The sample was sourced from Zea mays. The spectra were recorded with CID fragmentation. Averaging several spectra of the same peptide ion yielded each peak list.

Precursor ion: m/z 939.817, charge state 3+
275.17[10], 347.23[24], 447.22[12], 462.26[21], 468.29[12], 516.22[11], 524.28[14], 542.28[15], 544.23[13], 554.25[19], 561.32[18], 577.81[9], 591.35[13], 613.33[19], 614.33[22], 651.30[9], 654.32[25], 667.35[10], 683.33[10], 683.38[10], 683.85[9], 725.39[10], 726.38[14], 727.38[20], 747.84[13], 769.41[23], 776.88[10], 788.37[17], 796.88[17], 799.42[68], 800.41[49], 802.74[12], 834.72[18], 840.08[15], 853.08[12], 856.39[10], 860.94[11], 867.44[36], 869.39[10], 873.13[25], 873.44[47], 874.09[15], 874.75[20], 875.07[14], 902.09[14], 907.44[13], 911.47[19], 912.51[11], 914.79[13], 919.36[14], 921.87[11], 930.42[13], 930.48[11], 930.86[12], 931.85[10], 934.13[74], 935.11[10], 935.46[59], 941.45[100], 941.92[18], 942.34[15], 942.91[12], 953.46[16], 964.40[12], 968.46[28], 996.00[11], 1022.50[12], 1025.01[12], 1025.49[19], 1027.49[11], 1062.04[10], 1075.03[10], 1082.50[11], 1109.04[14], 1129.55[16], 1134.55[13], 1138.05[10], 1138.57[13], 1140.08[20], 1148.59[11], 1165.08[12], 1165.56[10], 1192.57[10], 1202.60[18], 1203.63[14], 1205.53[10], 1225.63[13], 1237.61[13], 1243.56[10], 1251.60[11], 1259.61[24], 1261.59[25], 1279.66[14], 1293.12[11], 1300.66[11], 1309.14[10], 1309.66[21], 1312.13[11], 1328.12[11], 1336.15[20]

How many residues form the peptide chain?
Residue count: 25.

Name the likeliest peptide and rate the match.
SIVNQQVIHETDIDAQNITHVDISK
Confidence: almost certain, 99%

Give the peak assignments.
347.23 = y3, 462.26 = y4, 561.32 = y5, 799.42 = y7, 912.51 = y8, 577.81 = y10 2+, 1225.63 = y11, 613.33 = y11 2+, 727.38 = y13 2+, 968.46 = y17 2+, 1025.01 = y18 2+, 1138.57 = y20 2+, 1202.60 = y21 2+, 1259.61 = y22 2+, 840.08 = y22 3+, 1309.14 = y23 2+, 542.28 = b5, 769.41 = b7, 1148.59 = b10, 796.88 = b14 2+, 953.46 = b17 2+, 1336.15 = b24 2+, 1129.55 = y20-H2O 2+, 1300.66 = y23-NH3 2+, 524.28 = b5-H2O, 788.37 = b14-NH3 2+, 934.13 = precursor-NH3 3+, 800.41 = y7 M+1, 1309.66 = y23 2+ M+1